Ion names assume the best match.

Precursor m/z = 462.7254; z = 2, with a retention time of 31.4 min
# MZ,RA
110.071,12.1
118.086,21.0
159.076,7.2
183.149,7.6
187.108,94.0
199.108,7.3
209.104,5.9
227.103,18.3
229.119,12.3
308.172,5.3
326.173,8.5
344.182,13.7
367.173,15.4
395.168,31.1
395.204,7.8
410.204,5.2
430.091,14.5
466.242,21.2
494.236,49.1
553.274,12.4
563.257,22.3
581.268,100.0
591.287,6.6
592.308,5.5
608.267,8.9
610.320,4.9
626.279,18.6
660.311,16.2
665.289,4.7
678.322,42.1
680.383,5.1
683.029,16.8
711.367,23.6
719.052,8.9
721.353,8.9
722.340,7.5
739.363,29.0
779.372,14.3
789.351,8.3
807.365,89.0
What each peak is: y1 118.086 | y3 344.182 | b4 395.168 | b5 494.236 | b6 581.268 | b7 678.322 | b8 807.365 | y2-H2O 229.119 | y3-H2O 326.173 | b6-H2O 563.257 | b7-H2O 660.311 | b8-H2O 789.351 | a2 159.076 | a4 367.173 | a5 466.242 | a6 553.274 | a8 779.372 | int VS 187.108 | int PE-CO 199.108 | int AH 209.104 | int PE 227.103 | int AHV 308.172 | int AHVS 395.204 | Imm-H 110.071
Rank 1: GEAHVSPEV
Probability correct: 99%
PTMs: none | Formula: C39H61N11O15 | Calculated monoisotopic mass: 923.4349 Da | Explained intensity: 78% | Backbone bonds with an ion: 5 of 8 | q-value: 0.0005 | Protein: PHD and RING finger domain-containing protein 1 (PHRF1, Q9P1Y6) | Location: 1224-1232

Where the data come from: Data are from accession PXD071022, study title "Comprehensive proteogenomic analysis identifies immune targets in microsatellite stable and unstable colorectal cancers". The sample was taken from Homo sapiens. The sample: material: primary tumor tissue (large intestine); clinical group: mucinous adenocarcinoma; extract: HLA class I peptides (W6/32 immunoprecipitation). These peptides were analyzed without prior protease digestion. Which instrument? Orbitrap Ascend.